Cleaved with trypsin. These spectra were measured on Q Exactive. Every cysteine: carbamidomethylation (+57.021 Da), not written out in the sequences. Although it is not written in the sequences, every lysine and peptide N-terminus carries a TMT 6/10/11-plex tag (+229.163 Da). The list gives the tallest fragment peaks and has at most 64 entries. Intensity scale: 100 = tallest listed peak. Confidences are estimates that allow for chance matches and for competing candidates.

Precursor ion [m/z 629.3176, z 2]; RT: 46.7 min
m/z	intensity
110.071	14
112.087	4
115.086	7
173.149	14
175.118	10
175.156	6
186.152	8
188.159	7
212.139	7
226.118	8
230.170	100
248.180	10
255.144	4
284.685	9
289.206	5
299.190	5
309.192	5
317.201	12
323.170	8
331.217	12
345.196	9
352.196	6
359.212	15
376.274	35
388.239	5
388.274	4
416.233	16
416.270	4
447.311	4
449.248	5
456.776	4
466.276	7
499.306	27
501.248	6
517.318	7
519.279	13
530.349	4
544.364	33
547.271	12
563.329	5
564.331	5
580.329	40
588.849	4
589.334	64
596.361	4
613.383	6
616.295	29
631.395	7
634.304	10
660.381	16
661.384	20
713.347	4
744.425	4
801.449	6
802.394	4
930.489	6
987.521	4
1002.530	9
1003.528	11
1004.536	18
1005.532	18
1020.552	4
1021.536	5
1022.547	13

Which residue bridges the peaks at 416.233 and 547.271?
Between the peaks lies a gap of 131.038, matching methionine (M), for which the residue mass is 131.040.

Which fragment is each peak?
376.274 = y1 +K; 447.311 = y2 +A; 544.364 = y3 +P; 359.212 = b1 +E; 416.233 = b2 +G; 547.271 = b3 +M; 613.383 = y4-98; 744.425 = y5-98; 801.449 = y6-98; 616.295 = b4-98; 713.347 = b5-98; 331.217 = a1; 388.239 = a2; 519.279 = a3; 580.329 = p-98(2+); 230.170 = tag ion

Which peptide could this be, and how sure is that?
1. EGMS[+79.9663]PAK [99%]

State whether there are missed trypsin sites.
None present.

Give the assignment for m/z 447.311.
At m/z 447.311: y2, corresponding to the last 2 residues (AK), charge 1+.